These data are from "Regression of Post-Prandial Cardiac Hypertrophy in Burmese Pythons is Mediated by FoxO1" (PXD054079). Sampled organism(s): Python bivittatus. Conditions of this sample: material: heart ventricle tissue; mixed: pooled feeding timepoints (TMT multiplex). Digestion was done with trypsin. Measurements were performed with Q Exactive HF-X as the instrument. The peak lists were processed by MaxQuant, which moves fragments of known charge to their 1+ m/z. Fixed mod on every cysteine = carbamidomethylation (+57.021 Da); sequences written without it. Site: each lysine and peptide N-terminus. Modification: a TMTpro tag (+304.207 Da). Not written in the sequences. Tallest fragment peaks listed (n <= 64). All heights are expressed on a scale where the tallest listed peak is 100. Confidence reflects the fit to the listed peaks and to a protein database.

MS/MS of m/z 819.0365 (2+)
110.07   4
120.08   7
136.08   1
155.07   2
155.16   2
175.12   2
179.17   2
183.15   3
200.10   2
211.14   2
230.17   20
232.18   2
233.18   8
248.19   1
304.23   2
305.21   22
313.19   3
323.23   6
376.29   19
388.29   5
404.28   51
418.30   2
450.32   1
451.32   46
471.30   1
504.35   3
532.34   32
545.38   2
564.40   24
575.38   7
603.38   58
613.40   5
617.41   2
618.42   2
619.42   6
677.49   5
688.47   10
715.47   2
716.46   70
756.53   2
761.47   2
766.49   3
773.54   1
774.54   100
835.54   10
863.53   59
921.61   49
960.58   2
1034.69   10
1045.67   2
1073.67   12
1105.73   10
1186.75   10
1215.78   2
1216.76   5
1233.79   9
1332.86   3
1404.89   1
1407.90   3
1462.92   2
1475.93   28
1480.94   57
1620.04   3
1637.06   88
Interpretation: VQAIFPLLK (prob. 0.99)
Theoretical neutral mass: 1636.0573 Da; Backbone bonds with an ion: 8 of 8; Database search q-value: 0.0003; From protein: von Willebrand factor (VWF, A0A9F2R5I8); Location: 680-688; Taxon: Python bivittatus; Precursor neutral mass: 1636.058 Da
Matched peaks:
120.08,F immonium
183.15,internal-PL-28
200.10,internal-QA
211.14,internal-PL
305.21,intact tag
313.19,internal-QAI
376.29,a1
404.28,b1
451.32,y1
471.30,internal-IFPL
504.35,a2
532.34,b2
564.40,y2
575.38,a3
603.38,b3
677.49,y3
688.47,a4
716.46,b4
756.53,y4-18
774.54,y4
835.54,a5
863.53,b5
921.61,y5
960.58,b6
1034.69,y6
1045.67,a7
1073.67,b7
1105.73,y7
1186.75,b8
1216.76,y8-17
1233.79,y8
1637.06,parent